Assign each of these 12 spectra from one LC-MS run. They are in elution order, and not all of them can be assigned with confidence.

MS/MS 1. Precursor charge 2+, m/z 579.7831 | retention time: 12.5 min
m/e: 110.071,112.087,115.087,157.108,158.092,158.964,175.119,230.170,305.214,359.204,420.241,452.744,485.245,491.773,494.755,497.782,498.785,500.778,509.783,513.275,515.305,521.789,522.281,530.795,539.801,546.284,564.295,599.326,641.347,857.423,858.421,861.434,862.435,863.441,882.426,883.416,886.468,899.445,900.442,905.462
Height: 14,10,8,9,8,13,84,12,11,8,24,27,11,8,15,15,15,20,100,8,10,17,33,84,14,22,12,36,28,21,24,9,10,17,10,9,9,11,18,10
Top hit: [+304.2071]-DGS[+79.9663]PSRR
Confidence: 65%
Competing matches: [+304.2071]-DGSPS[+79.9663]RR (confidence 30%)
Peak assignments, taking the likeliest candidate: 112.09 [imm(R-NH3)] | 157.11 [y1-H2O] | 158.09 [y1-NH3] | 175.12 [y1] | 305.21 [intact tag] | 420.24 [b1] | 515.31 [y4] | 530.80 [p-H3PO4++] | 546.28 [b3-H3PO4] | 641.35 [y6-H3PO4] | 886.47 [b6-H3PO4]

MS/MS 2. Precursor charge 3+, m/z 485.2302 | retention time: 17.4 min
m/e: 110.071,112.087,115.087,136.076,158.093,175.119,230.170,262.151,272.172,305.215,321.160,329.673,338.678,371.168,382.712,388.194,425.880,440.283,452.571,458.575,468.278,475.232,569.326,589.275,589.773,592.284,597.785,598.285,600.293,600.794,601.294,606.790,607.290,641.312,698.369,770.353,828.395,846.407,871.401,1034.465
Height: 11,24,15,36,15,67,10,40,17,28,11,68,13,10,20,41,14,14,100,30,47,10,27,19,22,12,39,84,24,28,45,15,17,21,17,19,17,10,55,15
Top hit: [+304.2071]-YTENRGS[+79.9663]SR
Confidence: 95%
Competing matches: [+304.2071]-YTENRGSS[+79.9663]R (confidence 5%)
Share of listed intensity explained: 46%
Peak assignments, taking the likeliest candidate: 112.09 [imm(R-NH3)] | 136.08 [imm(Y)] | 158.09 [y1-NH3] | 175.12 [y1] | 262.15 [y2] | 305.22 [intact tag] | 329.67 [y6-H3PO4++] | 388.19 [y4-H3PO4] | 440.28 [a1] | 452.57 [p-H3PO4+++] | 468.28 [b1] | 569.33 [b2] | 698.37 [b3]

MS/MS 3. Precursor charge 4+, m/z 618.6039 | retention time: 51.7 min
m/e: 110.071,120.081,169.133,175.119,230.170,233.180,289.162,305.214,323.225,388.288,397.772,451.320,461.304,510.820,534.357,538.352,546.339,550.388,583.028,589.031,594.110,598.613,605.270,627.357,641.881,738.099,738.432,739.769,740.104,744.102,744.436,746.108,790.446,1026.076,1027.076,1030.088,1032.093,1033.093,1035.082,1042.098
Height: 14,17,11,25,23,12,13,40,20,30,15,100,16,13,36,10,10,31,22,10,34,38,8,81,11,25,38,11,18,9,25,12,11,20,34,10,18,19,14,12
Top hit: [+304.2071]-GK[+304.2071]PEAPK[+304.2071]GS[+79.9663]PQINR
Confidence: 90%
Share of listed intensity explained: 31%
Peak assignments: 175.12 [y1] | 289.16 [y2] | 305.21 [intact tag] | 397.77 [b2++] | 510.82 [b4++] | 546.34 [b5++] | 594.11 [p-H3PO4++++] | 627.36 [y5] | 641.88 [y9-H3PO4++] | 790.45 [y12-H3PO4++] | 1027.08 [b11-NH3++]

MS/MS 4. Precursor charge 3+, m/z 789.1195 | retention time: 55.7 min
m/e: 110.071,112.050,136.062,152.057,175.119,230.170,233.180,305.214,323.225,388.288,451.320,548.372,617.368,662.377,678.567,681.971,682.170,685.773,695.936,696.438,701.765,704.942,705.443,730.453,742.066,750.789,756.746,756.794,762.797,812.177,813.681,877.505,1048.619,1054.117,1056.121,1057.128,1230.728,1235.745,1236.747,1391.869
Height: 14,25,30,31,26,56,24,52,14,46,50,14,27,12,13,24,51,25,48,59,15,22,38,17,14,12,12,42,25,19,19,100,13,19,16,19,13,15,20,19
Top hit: [+304.2071]-RS[+79.9663]SIIK[+304.2071]DPSNQK[+304.2071]
Confidence: 55%
Competing matches: [+304.2071]-RSS[+79.9663]IIK[+304.2071]DPSNQK[+304.2071] (confidence 35%)
Peak assignments, taking the likeliest candidate: 305.21 [intact tag] | 451.32 [y1] | 617.37 [b3-H3PO4] | 695.94 [b7-H3PO4++] | 696.44 [b7-H3PO4++ M+1] | 730.45 [b4-H3PO4] | 877.51 [y5]

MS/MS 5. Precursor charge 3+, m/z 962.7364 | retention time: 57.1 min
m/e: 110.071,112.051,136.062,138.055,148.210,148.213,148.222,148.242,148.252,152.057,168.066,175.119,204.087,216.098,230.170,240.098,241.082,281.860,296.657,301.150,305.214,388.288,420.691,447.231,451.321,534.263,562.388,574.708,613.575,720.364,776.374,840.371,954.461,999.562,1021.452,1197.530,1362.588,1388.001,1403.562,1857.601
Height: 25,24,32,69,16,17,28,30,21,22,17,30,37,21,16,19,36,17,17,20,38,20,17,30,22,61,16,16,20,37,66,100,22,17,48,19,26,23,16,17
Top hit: [+304.2071]-GTM[+15.9949]DDIS[+79.9663]QEEGSSQGEDSVSGSQR
Confidence: 35%
Competing matches: [+304.2071]-GTM[+15.9949]DDISQEEGS[+79.9663]SQGEDSVSGSQR (confidence 25%); [+304.2071]-GTM[+15.9949]DDISQEEGSS[+79.9663]QGEDSVSGSQR (confidence 25%)
Peak assignments, taking the likeliest candidate: 175.12 [y1] | 305.21 [intact tag] | 447.23 [y4] | 534.26 [y5] | 720.36 [y7] | 776.37 [b5-CH4SO] | 840.37 [b5] | 1021.45 [y10] | 1362.59 [y14-H2O]

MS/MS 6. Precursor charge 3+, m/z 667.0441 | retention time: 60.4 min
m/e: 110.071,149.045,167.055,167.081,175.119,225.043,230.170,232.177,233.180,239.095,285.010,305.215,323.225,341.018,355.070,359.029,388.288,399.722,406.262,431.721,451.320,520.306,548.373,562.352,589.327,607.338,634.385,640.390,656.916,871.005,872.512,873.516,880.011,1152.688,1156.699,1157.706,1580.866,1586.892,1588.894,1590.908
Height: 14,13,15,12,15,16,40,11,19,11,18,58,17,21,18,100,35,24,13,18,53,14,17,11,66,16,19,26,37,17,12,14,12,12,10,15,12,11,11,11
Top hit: [+304.2071]-TNS[+79.9663]PGFQK[+304.2071]K[+304.2071]
Confidence: 98%
Share of listed intensity explained: 29%
Peak assignments: 305.22 [intact tag] | 406.26 [b1] | 451.32 [y1] | 520.31 [b2] | 589.33 [b3-H3PO4] | 634.39 [p-H3PO4+++] | 656.92 [y6++]

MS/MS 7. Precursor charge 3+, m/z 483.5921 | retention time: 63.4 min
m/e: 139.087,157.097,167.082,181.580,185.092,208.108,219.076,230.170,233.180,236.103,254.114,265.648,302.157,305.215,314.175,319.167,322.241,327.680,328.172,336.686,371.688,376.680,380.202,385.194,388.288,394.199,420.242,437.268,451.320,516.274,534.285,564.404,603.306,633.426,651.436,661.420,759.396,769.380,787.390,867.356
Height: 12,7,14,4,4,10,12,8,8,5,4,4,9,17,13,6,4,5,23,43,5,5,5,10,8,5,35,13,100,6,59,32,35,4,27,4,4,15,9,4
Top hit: [+304.2071]-DNS[+79.9663]PSLK[+304.2071]
Confidence: 99%
Share of listed intensity explained: 59%
Peak assignments: 157.10 [internal PS-CO] | 167.08 [internal PS-H2O] | 185.09 [internal PS] | 305.22 [intact tag] | 420.24 [b1] | 451.32 [y1] | 516.27 [b2-H2O] | 534.29 [b2] | 564.40 [y2] | 603.31 [b3-H3PO4] | 633.43 [y3-H2O] | 651.44 [y3] | 787.39 [b5-H3PO4] | 867.36 [b5-H2O]

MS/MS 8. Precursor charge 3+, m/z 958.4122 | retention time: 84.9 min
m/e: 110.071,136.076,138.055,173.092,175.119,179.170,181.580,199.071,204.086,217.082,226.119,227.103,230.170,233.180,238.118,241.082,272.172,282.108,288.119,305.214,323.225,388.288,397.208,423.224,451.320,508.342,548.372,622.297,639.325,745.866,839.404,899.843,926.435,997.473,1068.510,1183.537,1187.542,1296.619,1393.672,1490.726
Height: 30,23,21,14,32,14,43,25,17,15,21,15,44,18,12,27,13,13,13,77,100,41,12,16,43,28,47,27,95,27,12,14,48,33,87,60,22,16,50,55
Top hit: [+304.2071]-T[+79.9663]ATC[+57.0215]HSSSS[+79.9663]PPIDAASAEPYGFR
Confidence: 45%
Competing matches: [+304.2071]-TAT[+79.9663]C[+57.0215]HSSSS[+79.9663]PPIDAASAEPYGFR (confidence 10%); [+304.2071]-T[+79.9663]ATC[+57.0215]HS[+79.9663]SSSPPIDAASAEPYGFR (confidence 5%); [+304.2071]-TATC[+57.0215]HS[+79.9663]SSS[+79.9663]PPIDAASAEPYGFR (confidence 5%)
Peak assignments, taking the likeliest candidate: 110.07 [imm(H)] | 136.08 [imm(Y)] | 173.09 [internal AT] | 175.12 [y1] | 227.10 [internal EP] | 288.12 [internal SAE] | 305.21 [intact tag] | 397.21 [internal PIDA] | 423.22 [internal PPID] | 622.30 [y5-NH3] | 639.33 [y5] | 745.87 [y14++] | 839.40 [y7] | 926.44 [y8] | 997.47 [y9] | 1068.51 [y10] | 1183.54 [y11] | 1296.62 [y12] | 1393.67 [y13] | 1490.73 [y14]

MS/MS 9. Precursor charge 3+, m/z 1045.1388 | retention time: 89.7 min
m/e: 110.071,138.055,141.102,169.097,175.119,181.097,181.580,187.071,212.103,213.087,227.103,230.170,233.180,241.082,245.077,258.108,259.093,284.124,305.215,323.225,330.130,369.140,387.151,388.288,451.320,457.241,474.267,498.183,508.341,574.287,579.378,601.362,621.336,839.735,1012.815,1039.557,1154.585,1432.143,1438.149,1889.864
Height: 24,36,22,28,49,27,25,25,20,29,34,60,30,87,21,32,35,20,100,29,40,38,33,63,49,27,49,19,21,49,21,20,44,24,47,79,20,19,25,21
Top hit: [+304.2071]-QGSRES[+79.9663]TDGSTNSNSSDGTFIFPTTR
Confidence: 25%
Competing matches: [+304.2071]-QGS[+79.9663]RESTDGSTNSNSSDGTFIFPTTR (confidence 20%); [+304.2071]-QGSREST[+79.9663]DGSTNSNSSDGTFIFPTTR (confidence 15%)
Peak assignments, taking the likeliest candidate: 175.12 [y1] | 305.22 [intact tag] | 457.24 [y4-NH3] | 474.27 [y4] | 574.29 [b8-H3PO4++] | 621.34 [y5] | 1039.56 [y9] | 1154.59 [y10]

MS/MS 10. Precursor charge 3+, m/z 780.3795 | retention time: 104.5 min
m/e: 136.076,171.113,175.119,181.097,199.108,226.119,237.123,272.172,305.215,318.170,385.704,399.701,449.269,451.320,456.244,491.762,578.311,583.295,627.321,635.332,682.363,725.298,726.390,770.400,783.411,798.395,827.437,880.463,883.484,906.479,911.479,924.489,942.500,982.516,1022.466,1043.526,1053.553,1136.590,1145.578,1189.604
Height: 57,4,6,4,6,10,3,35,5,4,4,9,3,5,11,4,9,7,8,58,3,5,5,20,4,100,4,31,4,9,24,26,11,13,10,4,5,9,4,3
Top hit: [+304.2071]-GSEGYLAATYPTVGQTS[+79.9663]PR
Confidence: 95%
Share of listed intensity explained: 77%
Peak assignments: 136.08 [imm(Y)] | 171.11 [internal PT-CO] | 175.12 [y1] | 181.10 [internal PT-H2O] | 199.11 [internal PT] | 272.17 [y2] | 305.22 [intact tag] | 449.27 [b2] | 578.31 [b3] | 627.32 [y6-H3PO4] | 635.33 [b4] | 725.30 [y6] | 726.39 [y7-H3PO4] | 770.40 [a5] | 798.40 [b5] | 827.44 [y8-H3PO4] | 883.48 [a6] | 911.48 [b6] | 924.49 [y9-H3PO4] | 982.52 [b7] | 1022.47 [y9] | 1053.55 [b8] | 1136.59 [b9-H2O]

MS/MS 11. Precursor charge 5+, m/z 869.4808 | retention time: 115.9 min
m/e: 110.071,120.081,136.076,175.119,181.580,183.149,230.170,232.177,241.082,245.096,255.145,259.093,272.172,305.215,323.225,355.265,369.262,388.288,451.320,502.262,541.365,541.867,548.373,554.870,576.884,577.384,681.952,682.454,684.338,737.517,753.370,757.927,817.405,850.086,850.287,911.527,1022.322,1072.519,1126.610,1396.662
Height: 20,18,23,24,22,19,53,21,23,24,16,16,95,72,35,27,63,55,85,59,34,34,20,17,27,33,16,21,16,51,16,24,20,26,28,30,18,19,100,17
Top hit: [+304.2071]-K[+304.2071]PGPSGPSES[+79.9663]PK[+304.2071]AASDIWK[+304.2071]PVLSIDTEPR
Confidence: 45%
Competing matches: [+304.2071]-K[+304.2071]PGPS[+79.9663]GPSESPK[+304.2071]AASDIWK[+304.2071]PVLSIDTEPR (confidence 30%); [+304.2071]-K[+304.2071]PGPSGPS[+79.9663]ESPK[+304.2071]AASDIWK[+304.2071]PVLSIDTEPR (confidence 10%)
Peak assignments, taking the likeliest candidate: 175.12 [y1] | 255.15 [y2-NH3] | 272.17 [y2] | 305.22 [intact tag] | 369.26 [b1++] | 502.26 [y4] | 737.52 [b1] | 757.93 [b10-H3PO4++] | 817.41 [y7] | 1126.61 [y10]

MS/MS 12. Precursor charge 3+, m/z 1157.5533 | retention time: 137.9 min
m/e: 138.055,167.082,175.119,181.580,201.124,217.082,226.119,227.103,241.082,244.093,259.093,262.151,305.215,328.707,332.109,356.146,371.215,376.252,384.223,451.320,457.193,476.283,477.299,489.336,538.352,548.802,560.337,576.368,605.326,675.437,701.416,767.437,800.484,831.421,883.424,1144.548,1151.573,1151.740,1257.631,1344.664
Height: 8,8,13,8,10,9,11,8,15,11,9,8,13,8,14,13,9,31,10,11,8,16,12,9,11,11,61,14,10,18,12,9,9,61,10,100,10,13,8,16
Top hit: [+304.2071]-ATT[+79.9663]PQLTDVSEDLDQQSLPSEPEETLSR
Confidence: 90%
Share of listed intensity explained: 72%
Peak assignments: 175.12 [y1] | 201.12 [internal SL] | 217.08 [internal TD] | 226.12 [internal PQ] | 227.10 [internal EP] | 241.08 [internal EE-H2O] | 244.09 [internal DQ] | 259.09 [internal EE] | 262.15 [y2] | 305.22 [intact tag] | 332.11 [internal SED] | 356.15 [internal EPE] | 376.25 [b1] | 457.19 [internal PEET] | 476.28 [y4] | 477.30 [b2] | 560.34 [b3-H3PO4] | 605.33 [y5] | 831.42 [y7] | 883.42 [b5] | 1144.55 [y10] | 1257.63 [y11] | 1344.66 [y12]

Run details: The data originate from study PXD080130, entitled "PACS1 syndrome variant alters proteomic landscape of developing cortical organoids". Species: Homo sapiens. The digesting enzyme was trypsin. Instrument: Orbitrap Fusion Lumos (fragmentation by HCD).